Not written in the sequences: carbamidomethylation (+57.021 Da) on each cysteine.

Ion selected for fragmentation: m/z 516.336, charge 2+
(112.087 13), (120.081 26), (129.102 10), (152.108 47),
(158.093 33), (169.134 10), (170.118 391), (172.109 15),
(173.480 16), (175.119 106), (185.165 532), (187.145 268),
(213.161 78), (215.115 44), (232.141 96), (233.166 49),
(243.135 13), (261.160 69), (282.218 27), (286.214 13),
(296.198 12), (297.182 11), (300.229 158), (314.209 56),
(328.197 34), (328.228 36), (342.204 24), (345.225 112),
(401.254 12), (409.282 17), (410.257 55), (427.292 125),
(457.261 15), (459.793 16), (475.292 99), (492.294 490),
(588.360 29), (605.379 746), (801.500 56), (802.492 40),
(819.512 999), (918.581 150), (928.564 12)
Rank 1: LVK(+86.04)LFLGR
Assignment confidence: highly likely
Alternative assignments: none
PTMs: hydroxyisobutyrylation on K3 | Chemical formula: C50H86N12O11 | Bond coverage: 7 of 7 | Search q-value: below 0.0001 | From protein: RasGAP-activating-like protein 1 (Rasal1, Q9Z268) | Location: 308-315 | Organism: Mus musculus | Measured neutral mass: 1030.657 Da
Marked peaks:
- imm R-NH3, 112.087
- imm F, 120.081
- y1-NH3, 158.093
- y1, 175.119
- a2, 185.165
- b2, 213.161
- y2-NH3, 215.115
- y2, 232.141
- internal-LF-CO, 233.166
- internal-LF, 261.160
- internal-VK(+86.04)-CO, 286.214
- internal-VK(+86.04), 314.209
- y3-NH3, 328.197
- y3, 345.225
- b3-H2O, 409.282
- y6^2, 410.257
- b3, 427.292
- y7^2, 459.793
- internal-K(+86.04)LF, 475.292
- y4, 492.294
- y5, 605.379
- y6-NH3, 802.492
- y6, 819.512
- y7, 918.581

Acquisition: The sample originates from Mus musculus. The protein sample was treated with trypsin for digestion. Recorded with HCD fragmentation (instrument: Q Exactive Plus).